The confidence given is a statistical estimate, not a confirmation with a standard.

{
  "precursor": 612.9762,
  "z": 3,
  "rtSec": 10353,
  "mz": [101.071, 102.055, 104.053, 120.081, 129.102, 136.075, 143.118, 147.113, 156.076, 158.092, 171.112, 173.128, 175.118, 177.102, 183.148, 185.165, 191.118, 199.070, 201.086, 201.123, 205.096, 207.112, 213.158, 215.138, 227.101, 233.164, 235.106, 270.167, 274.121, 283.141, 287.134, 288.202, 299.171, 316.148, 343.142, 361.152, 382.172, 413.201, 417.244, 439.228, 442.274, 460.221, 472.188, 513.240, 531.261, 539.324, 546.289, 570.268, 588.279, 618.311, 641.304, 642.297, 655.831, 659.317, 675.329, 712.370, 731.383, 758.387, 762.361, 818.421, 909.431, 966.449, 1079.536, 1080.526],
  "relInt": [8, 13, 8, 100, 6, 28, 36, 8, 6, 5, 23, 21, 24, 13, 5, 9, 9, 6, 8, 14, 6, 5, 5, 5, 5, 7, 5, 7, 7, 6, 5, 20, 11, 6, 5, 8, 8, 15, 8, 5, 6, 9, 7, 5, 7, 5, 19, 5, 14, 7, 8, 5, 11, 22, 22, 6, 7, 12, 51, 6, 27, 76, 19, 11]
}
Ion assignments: {"y1": 175.118, "y2": 288.202, "y3": 417.244, "y4": 546.289, "y5": 675.329, "y6": 762.361, "y7": 909.431, "y8": 966.449, "y9": 1079.536, "b2": 171.112, "b3": 299.171, "b6": 588.279, "b7": 659.317, "b8": 758.387, "y1-NH3": 158.092, "y9-H2O(2+)": 531.261, "b5-H2O": 439.228, "b6-H2O": 570.268, "b7-H2O": 641.304, "a2": 143.118, "internal GF-CO": 177.102, "internal VI-CO": 185.165, "internal GF": 205.096, "internal FS-CO": 207.112, "internal VI": 213.158, "internal FS": 235.106, "internal AMA": 274.121, "internal QSA": 287.134, "internal SAMA": 361.152, "immonium Q": 101.071, "immonium E": 102.055, "immonium M": 104.053, "immonium F": 120.081}
Match: AVQSAMAVIGFSEEEIR (confidence 99%)
Modifications: none; Molecular formula: C79H129N21O27S; Calculated mass: 1835.9087 Da; Precursor mass error: -1.1 ppm; Intensity explained: 70%; Bonds covered: 13 of 16; Source protein: Unconventional myosin-Ia (MYO1A, Q9UBC5); Residues: 246-262; Neutral mass: 1835.907 Da

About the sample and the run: The sample comes from Homo sapiens. Sample conditions: material: colorectal tissue, microdissected cells (FFPE); clinical group: cancer. The proteins were cleaved with trypsin. Spectra were acquired by HCD fragmentation.